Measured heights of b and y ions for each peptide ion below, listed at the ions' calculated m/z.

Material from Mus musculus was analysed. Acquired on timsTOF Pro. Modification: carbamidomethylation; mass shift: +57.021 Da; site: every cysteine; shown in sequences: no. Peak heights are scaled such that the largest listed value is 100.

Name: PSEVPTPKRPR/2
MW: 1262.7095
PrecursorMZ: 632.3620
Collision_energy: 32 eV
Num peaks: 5
314.135 100 b3
413.203 83 b4
836.451 62 b8
851.521 95 y7
992.552 42 b9

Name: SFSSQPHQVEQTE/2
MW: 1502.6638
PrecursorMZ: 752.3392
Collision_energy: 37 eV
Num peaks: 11
322.140 12 b3
377.167 55 y3
506.209 31 y4
537.230 39 b5
605.278 31 y5
771.342 34 b7
870.395 23 y7
899.401 15 b8
967.448 100 y8
998.469 22 b9
1095.506 12 y9

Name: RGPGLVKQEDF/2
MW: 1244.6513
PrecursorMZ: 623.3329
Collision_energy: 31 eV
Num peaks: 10
410.156 98 y3
481.288 99 b5
580.357 100 b6
666.309 87 y5
708.452 95 b7
765.378 74 y6
836.510 45 b8
965.553 40 b9
1080.580 11 b10
1089.557 100 y10